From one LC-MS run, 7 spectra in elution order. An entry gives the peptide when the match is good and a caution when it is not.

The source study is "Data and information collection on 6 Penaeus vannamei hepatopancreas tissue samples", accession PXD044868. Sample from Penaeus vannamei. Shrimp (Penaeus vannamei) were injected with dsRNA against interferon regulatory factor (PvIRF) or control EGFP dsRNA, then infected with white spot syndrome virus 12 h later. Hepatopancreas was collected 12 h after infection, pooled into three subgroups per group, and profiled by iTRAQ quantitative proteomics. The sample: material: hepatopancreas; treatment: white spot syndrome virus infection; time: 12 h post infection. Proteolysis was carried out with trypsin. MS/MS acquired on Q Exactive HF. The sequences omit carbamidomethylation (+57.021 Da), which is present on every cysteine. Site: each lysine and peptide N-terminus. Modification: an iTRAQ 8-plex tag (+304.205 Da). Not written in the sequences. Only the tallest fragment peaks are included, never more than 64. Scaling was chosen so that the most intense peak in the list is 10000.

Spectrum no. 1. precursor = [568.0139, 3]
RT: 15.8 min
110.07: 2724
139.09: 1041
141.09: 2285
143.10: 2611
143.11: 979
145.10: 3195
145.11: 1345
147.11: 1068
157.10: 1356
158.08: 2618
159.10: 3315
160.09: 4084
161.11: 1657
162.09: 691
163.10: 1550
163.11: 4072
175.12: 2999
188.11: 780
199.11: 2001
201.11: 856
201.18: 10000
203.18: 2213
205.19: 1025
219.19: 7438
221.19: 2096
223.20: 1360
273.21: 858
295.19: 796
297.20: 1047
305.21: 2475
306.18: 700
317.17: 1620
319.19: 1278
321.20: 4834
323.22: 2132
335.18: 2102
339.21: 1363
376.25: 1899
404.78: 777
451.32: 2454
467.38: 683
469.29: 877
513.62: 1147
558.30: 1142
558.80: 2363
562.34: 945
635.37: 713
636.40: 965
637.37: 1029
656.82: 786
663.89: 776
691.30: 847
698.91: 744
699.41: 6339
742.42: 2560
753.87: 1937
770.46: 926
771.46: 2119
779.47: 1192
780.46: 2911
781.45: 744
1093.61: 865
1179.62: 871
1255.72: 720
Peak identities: 451.32 is y1, 636.40 is y3, 663.89 is y6(2+), 376.25 is b1, 404.78 is b2(2+), 469.29 is b3(2+), 562.34 is parent-NH3(3+), 305.21 is intact tag
Candidate peptides:
* AKEEGQK (45%)
* AEKEANK (10%)
The evidence is split between these peptides.

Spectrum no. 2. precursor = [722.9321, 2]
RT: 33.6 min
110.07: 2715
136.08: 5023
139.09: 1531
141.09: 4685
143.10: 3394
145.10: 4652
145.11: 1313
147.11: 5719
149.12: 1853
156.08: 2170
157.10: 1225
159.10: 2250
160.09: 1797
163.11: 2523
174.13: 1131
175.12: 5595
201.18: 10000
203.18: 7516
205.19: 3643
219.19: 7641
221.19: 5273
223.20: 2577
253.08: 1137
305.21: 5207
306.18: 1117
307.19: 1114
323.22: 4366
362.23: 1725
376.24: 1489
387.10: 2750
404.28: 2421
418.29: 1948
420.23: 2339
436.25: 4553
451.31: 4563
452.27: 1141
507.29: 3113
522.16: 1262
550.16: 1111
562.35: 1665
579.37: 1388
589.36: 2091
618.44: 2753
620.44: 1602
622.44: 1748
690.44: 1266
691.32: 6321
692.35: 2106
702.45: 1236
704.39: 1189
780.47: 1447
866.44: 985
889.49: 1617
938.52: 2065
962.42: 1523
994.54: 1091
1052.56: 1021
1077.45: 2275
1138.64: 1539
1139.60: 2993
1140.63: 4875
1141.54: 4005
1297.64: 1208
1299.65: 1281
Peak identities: 451.31 is y1, 362.23 is b1, 589.36 is b3, 702.45 is b4, 994.54 is b6, 562.35 is y2-H2O, 420.23 is y4-NH3(2+), 136.08 is immonium Y
Candidate peptides:
* GLNIYEK (35%)

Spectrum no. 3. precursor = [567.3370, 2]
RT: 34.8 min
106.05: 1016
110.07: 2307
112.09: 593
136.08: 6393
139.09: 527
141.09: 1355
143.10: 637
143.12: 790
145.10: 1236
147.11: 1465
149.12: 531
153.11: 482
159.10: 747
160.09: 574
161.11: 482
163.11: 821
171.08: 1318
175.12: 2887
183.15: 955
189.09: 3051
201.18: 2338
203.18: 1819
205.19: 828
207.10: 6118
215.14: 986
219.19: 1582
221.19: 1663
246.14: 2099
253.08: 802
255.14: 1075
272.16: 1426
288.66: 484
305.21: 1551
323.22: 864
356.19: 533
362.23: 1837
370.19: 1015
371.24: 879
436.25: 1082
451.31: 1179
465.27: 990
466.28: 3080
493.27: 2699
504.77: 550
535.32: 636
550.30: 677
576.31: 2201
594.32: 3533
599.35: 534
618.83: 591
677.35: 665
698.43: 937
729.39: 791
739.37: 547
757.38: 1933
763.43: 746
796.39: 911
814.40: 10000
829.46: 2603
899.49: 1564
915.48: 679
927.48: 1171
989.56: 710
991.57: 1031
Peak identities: 175.12 is y1, 371.24 is y3, 599.35 is y5, 698.43 is y6, 436.25 is b1, 535.32 is b2, 763.43 is b4, 255.14 is y2-NH3, 112.09 is immonium R-NH3
Candidate peptides:
* MVVEVPR (30%)

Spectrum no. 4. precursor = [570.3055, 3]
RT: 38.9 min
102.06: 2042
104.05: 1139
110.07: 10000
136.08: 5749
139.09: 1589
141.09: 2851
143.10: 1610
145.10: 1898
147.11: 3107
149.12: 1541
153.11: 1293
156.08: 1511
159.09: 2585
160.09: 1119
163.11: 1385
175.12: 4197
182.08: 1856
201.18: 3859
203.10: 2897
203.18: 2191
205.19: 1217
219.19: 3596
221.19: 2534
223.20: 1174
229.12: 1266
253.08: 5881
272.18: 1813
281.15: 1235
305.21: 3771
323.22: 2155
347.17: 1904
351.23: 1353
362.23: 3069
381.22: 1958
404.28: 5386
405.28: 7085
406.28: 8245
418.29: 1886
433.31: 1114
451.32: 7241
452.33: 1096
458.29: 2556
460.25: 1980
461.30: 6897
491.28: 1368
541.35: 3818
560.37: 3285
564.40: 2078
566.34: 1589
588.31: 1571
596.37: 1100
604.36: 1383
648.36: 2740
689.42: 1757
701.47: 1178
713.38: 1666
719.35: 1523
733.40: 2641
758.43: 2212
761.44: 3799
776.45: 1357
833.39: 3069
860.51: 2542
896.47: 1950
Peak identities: 175.12 is y1, 347.17 is y3, 460.25 is y4, 588.31 is y5, 719.35 is y6, 833.39 is y7, 362.23 is b1, 461.30 is b2, 560.37 is b3, 689.42 is b4, 776.45 is b5, 758.43 is b5-H2O, 433.31 is a2, 102.06 is immonium E, 104.05 is immonium M
Candidate peptides:
* GVVESVNMQLGDR with an M+1 precursor (99%)
Theoretical neutral mass: 1706.8928 Da; Share of listed intensity explained: 21%

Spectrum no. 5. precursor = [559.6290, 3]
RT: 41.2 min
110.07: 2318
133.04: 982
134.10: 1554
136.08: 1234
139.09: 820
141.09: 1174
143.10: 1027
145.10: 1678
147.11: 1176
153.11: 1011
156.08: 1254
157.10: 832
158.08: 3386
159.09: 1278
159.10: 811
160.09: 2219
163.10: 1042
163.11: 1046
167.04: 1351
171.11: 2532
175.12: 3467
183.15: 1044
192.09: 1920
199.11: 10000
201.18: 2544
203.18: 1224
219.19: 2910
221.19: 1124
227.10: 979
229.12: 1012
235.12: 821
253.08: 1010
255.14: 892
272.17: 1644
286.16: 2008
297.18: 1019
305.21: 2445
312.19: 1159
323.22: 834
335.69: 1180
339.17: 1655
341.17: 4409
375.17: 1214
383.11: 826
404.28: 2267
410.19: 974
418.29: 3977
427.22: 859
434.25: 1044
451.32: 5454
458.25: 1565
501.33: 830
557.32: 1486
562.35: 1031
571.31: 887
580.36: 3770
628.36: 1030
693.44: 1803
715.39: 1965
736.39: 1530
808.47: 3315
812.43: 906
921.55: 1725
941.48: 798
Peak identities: 175.12 is y1, 272.17 is y2, 458.25 is y3, 557.32 is y4, 628.36 is y5, 715.39 is y6, 941.48 is y8, 418.29 is b1, 736.39 is b4, 255.14 is y2-NH3, 501.33 is b2-H2O, 133.04 is immonium C(cam), 159.09 is immonium W
Candidate peptides:
* LTCGPESAVWPR (99%)
Theoretical neutral mass: 1675.8659 Da; Share of listed intensity explained: 19%

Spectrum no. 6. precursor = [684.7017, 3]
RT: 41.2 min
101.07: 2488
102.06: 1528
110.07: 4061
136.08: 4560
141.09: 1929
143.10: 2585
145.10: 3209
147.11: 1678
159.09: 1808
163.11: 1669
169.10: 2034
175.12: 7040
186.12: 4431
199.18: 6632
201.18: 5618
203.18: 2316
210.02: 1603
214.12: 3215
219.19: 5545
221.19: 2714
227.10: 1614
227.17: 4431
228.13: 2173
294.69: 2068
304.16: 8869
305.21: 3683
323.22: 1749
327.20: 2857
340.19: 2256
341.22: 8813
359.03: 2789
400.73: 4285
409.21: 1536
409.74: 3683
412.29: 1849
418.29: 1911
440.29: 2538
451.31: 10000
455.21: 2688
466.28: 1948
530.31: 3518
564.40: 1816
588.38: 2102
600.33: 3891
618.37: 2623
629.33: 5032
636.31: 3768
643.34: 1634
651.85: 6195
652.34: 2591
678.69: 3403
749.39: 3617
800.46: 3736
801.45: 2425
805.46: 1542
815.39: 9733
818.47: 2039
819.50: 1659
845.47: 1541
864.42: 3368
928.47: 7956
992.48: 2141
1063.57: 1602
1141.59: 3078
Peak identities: 175.12 is y1, 304.16 is y2, 636.31 is y5, 749.39 is y6, 864.42 is y7, 992.48 is y8, 818.47 is b4, 409.74 is b4(2+), 466.28 is b5(2+), 530.31 is b6(2+), 651.85 is b8(2+), 800.46 is b4-H2O, 801.45 is b4-NH3, 400.73 is b4-H2O(2+), 643.34 is b8-NH3(2+), 678.69 is parent-NH3(3+), 101.07 is immonium Q, 102.06 is immonium E
Candidate peptides:
* RVEELQQDLGFQER with an M+1 precursor (99%)
Theoretical neutral mass: 2050.0750 Da; Share of listed intensity explained: 30%

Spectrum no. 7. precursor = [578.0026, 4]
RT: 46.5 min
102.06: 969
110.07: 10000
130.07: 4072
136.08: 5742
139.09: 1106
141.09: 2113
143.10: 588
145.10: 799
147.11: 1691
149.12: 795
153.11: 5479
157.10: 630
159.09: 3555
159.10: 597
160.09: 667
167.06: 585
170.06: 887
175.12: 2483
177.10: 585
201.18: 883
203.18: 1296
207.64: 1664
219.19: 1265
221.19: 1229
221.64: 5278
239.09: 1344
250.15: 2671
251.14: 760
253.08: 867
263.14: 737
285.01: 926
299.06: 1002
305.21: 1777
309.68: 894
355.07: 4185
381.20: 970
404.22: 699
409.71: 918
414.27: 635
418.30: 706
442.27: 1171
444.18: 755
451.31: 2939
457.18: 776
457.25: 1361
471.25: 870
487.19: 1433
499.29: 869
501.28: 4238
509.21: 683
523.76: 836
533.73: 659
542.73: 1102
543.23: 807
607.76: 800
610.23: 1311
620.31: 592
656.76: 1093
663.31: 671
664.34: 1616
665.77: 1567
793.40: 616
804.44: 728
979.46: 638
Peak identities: 175.12 is y1, 404.22 is y3, 501.28 is y4, 251.14 is y4(2+), 664.34 is y5, 793.40 is y6, 979.46 is y7, 442.27 is b1, 221.64 is b1(2+), 499.29 is b2, 250.15 is b2(2+), 381.20 is b4(2+), 409.71 is b5(2+), 523.76 is b7(2+), 665.77 is b9(2+), 457.25 is b6-H2O(2+), 656.76 is b9-H2O(2+), 414.27 is a1, 102.06 is immonium E, 110.07 is immonium H, 136.08 is immonium Y, 159.09 is immonium W
Candidate peptides:
* HGFDGLDMDWEYPTQR, carrying a calcium ion in place of two protons (+37.947 Da) at an undetermined site (90%)